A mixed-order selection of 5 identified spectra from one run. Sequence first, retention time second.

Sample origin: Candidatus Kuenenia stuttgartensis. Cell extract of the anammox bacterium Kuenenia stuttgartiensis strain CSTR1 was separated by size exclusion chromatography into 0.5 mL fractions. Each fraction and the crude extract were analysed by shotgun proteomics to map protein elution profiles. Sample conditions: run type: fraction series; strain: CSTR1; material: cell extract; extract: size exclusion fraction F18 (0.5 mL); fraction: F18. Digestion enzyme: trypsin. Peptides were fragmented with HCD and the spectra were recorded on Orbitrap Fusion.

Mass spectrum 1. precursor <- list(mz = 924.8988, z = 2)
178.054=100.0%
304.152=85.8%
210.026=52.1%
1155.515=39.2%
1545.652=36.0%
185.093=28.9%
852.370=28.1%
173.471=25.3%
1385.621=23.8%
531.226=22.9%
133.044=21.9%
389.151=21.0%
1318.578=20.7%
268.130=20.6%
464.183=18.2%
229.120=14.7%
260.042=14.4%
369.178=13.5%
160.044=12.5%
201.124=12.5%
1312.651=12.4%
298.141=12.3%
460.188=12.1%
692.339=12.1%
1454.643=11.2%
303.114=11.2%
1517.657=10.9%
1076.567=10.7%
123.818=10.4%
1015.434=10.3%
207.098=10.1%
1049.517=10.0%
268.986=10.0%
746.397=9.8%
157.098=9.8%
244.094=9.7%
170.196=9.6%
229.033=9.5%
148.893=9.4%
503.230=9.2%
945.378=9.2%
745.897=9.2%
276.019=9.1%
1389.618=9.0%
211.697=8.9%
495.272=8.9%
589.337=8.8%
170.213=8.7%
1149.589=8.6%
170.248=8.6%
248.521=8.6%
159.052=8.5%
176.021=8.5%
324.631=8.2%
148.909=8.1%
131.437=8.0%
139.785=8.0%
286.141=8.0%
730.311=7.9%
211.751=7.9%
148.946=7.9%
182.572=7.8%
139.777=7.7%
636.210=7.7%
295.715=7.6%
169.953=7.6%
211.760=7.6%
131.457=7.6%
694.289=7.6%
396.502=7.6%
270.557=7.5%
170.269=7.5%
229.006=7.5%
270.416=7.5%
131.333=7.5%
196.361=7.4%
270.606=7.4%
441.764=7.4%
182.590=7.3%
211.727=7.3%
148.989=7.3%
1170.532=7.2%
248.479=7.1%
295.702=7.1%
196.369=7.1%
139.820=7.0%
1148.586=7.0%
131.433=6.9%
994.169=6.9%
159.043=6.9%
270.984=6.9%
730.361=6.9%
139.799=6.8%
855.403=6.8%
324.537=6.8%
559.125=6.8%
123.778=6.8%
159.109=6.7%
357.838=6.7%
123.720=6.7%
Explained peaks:
207.10 → y2
304.15 → y3
464.18 → y4
945.38 → y9
1155.52 → y11
1318.58 → y12
1389.62 → y13
229.12 → b2
389.15 → b3
460.19 → b4
531.23 → b5
694.29 → b6
1170.53 → b10
1385.62 → b13
1545.65 → b14
286.14 → y3-H2O
201.12 → a2
503.23 → a5
1517.66 → a14
303.11 → internal-C(cam)AA
133.04 → imm C(cam)
Candidate: DLC(cam)AAYPLHESGAC(cam)PST
Certainty: high
Not ruled out: none
RT (min): 23.3

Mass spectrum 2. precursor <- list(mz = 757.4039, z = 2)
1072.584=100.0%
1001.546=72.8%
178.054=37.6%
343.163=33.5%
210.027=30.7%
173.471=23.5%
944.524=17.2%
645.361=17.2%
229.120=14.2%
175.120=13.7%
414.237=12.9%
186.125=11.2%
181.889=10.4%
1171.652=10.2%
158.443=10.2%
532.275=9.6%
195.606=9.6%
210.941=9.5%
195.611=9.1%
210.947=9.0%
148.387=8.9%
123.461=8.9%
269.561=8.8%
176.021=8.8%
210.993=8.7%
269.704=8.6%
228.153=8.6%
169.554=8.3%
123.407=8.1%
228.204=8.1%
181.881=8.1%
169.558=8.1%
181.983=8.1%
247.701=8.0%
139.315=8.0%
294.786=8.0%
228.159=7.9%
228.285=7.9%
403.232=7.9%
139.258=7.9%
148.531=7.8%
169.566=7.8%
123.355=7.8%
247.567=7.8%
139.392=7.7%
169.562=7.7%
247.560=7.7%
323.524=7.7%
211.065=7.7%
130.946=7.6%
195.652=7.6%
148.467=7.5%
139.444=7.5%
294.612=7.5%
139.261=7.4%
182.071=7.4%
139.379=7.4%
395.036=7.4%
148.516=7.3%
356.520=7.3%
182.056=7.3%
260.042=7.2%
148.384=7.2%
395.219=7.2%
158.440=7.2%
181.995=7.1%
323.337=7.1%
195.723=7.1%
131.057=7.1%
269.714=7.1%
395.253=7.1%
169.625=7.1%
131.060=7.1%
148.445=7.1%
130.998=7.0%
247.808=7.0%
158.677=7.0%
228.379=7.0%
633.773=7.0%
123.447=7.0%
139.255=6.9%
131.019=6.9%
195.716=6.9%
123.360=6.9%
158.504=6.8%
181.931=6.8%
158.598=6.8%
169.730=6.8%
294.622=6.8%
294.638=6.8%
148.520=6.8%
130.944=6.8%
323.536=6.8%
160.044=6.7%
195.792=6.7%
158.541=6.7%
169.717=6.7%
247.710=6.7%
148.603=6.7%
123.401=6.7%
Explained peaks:
175.12 → y1
403.23 → y3
532.28 → y4
645.36 → y5
944.52 → y7
1001.55 → y8
1072.58 → y9
1171.65 → y10
229.12 → b2
343.16 → b3
Candidate: LDNVAGWILELDR
Certainty: high
Not ruled out: none
RT (min): 34.6

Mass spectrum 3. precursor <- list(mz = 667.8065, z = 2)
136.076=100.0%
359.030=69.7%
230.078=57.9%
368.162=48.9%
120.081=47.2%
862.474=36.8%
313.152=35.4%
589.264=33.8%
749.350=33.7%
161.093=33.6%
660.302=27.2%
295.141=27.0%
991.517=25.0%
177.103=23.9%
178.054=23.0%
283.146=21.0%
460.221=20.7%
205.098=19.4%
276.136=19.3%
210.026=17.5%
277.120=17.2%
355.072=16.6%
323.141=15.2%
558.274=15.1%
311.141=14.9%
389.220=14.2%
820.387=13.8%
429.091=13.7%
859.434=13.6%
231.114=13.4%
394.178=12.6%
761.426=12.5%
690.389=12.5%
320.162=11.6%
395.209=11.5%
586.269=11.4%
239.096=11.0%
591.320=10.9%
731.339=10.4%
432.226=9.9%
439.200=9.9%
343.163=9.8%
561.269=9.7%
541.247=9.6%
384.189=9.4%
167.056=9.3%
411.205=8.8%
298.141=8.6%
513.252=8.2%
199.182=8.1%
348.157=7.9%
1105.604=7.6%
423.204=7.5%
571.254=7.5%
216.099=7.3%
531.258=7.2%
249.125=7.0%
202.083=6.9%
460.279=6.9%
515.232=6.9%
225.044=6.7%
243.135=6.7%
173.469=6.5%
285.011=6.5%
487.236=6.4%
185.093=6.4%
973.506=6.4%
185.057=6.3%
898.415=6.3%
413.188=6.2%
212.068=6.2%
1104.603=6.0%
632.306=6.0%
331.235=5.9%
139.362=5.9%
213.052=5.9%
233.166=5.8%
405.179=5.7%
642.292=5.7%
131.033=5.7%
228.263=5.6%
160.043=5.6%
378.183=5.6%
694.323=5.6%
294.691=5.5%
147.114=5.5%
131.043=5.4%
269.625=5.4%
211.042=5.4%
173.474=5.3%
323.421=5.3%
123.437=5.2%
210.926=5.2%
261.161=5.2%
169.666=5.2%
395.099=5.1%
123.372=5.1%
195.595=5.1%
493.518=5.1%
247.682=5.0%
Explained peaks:
161.09 → y2
749.35 → y7
820.39 → y8
205.10 → b2
368.16 → b3
515.23 → b4
586.27 → b5
898.42 → b8
731.34 → y7-H2O
177.10 → a2
487.24 → a4
558.27 → a5
295.14 → internal-PSQ-H2O
313.15 → internal-PSQ
348.16 → internal-FEA
384.19 → internal-APSQ
405.18 → internal-QFE
460.22 → internal-PSQF
589.26 → internal-PSQFE
660.30 → internal-PSQFEA
120.08 → imm F
136.08 → imm Y
Candidate: GFYFAPSQFEAA
Certainty: high
Not ruled out: none
RT (min): 32.5

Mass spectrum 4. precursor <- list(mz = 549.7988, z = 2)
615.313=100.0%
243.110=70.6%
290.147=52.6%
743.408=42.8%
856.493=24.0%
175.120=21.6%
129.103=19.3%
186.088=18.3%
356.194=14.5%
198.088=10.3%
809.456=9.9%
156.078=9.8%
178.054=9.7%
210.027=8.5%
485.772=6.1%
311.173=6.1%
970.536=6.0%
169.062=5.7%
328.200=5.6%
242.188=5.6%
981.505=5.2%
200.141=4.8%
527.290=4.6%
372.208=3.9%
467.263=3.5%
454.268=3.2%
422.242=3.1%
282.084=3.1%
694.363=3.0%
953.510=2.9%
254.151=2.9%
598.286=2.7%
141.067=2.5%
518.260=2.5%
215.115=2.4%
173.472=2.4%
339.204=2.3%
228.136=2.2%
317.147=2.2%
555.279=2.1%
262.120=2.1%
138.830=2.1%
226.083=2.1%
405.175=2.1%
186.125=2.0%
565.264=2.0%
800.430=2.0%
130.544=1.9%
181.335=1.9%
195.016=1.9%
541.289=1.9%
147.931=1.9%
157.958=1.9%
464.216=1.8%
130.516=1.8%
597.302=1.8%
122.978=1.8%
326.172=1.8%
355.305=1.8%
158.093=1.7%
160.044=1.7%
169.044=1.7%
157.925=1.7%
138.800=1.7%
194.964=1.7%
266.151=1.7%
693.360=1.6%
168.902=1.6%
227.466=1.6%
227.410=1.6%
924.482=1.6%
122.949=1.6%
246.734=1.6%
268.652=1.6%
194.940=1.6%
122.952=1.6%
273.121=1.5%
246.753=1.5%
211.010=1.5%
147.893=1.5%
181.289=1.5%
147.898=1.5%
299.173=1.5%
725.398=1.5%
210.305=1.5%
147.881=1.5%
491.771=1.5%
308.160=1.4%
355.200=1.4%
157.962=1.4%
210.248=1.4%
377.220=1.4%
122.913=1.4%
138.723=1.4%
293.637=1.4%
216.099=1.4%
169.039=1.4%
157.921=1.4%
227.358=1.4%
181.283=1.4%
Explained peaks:
175.12 → y1
290.15 → y2
405.18 → y3
518.26 → y4
615.31 → y5
308.16 → y5 2+
743.41 → y6
372.21 → y6 2+
856.49 → y7
970.54 → y8
485.77 → y8 2+
243.11 → b2
356.19 → b3
809.46 → b7
924.48 → b8
158.09 → y1-NH3
273.12 → y2-NH3
597.30 → y5-H2O
598.29 → y5-NH3
725.40 → y6-H2O
953.51 → y8-NH3
226.08 → b2-NH3
467.26 → b4-NH3
339.20 → b6-NH3 2+
215.12 → a2
328.20 → a3
541.29 → prec-NH3 2+
200.14 → internal-NI-CO
228.14 → internal-NI
242.19 → internal-IK
326.17 → internal-PLD
454.27 → internal-KPLD
Candidate: (cam)-ANIKPLDDR
Certainty: fairly high
Not ruled out: none
RT (min): 15.0

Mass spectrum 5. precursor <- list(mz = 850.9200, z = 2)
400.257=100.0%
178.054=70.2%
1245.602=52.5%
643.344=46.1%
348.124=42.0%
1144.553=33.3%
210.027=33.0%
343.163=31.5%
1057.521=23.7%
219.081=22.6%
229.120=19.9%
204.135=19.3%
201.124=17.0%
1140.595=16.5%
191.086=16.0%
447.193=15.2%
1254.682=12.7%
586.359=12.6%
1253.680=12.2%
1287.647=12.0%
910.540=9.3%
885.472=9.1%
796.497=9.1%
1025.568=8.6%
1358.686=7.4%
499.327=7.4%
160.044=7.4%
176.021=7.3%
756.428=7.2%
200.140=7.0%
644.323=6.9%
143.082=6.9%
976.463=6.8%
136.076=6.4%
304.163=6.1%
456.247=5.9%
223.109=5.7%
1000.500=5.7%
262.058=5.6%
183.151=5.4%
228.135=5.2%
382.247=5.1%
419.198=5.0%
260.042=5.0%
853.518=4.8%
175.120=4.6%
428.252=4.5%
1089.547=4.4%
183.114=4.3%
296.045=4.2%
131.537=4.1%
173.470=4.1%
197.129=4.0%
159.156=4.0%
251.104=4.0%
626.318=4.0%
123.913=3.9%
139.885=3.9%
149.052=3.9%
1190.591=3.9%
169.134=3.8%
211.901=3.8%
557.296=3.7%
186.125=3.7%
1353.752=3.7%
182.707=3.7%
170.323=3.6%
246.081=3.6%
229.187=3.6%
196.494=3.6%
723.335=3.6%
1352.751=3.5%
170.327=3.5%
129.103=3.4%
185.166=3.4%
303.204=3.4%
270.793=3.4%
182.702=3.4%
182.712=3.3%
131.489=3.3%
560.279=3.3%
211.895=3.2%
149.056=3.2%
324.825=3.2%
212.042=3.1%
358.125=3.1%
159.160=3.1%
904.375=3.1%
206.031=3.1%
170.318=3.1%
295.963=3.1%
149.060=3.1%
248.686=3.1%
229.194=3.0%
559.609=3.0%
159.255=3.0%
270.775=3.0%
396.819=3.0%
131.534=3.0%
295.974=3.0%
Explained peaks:
175.12 → y1
304.16 → y2
643.34 → y5
756.43 → y6
885.47 → y7
1000.50 → y8
1057.52 → y9
1144.55 → y10
1245.60 → y11
1358.69 → y12
229.12 → b2
343.16 → b3
456.25 → b4
557.30 → b5
644.32 → b6
626.32 → b6-H2O
201.12 → a2
428.25 → a4
Candidate: DLNITSGDEIPIEER
Certainty: high
Not ruled out: none
RT (min): 26.5